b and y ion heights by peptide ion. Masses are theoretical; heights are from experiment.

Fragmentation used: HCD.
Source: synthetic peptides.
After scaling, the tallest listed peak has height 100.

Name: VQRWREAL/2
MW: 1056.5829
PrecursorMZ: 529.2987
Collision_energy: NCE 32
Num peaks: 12
132.102 56 y1
203.139 26 y2
228.134 37 b2
363.712 78 b5++
384.235 38 b3
415.735 20 y6++
428.233 98 b6++
463.751 51 b7++
479.764 21 y7++
488.283 20 y4
570.315 11 b4
674.362 100 y5

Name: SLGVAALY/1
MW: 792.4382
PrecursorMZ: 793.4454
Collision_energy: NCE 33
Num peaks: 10
182.081 9 y1
201.123 35 b2
258.145 100 b3
295.165 43 y2
357.213 38 b4
366.202 5 y3
428.250 43 b5
437.239 5 y4
499.287 62 b6
612.372 12 b7

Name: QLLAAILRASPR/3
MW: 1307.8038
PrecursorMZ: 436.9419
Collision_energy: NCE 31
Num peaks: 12
175.119 3 y1
242.150 3 b2
272.172 2 y2
350.217 4 y6++
359.204 1 y3
406.759 11 y7++
430.241 4 y4
442.277 47 y8++
477.796 94 y9++
519.327 1 b10++
534.338 100 y10++
590.880 13 y11++

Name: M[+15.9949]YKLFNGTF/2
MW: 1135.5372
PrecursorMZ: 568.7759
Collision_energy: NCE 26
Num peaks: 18
166.086 100 y1
267.134 34 y2
311.106 12 b2
324.155 5 y3
407.202 4 b6++
435.713 13 b7++
438.198 3 y4
439.201 5 b3
486.236 28 b8++
552.285 12 b4
585.267 4 y5
698.351 2 y6
699.353 19 b5
813.396 18 b6
826.446 17 y7
870.418 37 b7
971.466 44 b8
989.509 5 y8

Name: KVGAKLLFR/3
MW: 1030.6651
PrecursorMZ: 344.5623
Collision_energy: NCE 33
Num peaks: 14
175.119 34 y1
228.171 1 b2
322.187 47 y2
338.729 9 y5++
356.229 8 b4
374.247 4 y6++
402.758 14 y7++
435.271 100 y3
452.292 10 y8++
484.324 8 b5
548.355 75 y4
676.450 15 y5
747.488 4 y6
804.509 16 y7

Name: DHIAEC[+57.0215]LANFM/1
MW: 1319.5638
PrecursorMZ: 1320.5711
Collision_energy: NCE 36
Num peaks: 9
253.093 100 b2
297.127 2 y2
366.177 72 b3
437.214 33 b4
566.257 31 b5
726.288 22 b6
839.372 9 b7
910.409 8 b8
1024.452 3 b9

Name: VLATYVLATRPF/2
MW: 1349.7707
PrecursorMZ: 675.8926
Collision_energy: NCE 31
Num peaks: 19
213.160 84 b2
263.139 50 y2
284.197 27 b3
385.245 15 b4
402.242 3 y7++
419.240 15 y3
520.288 33 y4
534.298 5 y9++
548.308 14 b5
591.325 66 y5
647.376 6 b6
704.409 100 y6
760.460 2 b7
803.477 73 y7
966.541 40 y8
1067.588 33 y9
1088.646 17 b10
1138.625 48 y10
1251.710 4 y11

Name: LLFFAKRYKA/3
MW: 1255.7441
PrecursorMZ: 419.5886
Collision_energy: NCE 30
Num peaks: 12
218.150 3 y2
227.175 12 b2
333.208 3 y5++
368.727 9 y6++
442.261 45 y7++
515.795 100 y8++
537.314 8 y4
572.337 42 y9++
665.409 14 y5
736.446 41 y6
883.515 19 y7
1030.583 1 y8

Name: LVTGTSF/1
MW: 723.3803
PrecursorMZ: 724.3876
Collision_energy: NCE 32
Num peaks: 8
166.086 28 y1
213.160 99 b2
253.118 100 y2
314.207 23 b3
354.166 16 y3
371.229 19 b4
472.277 19 b5
512.235 37 y5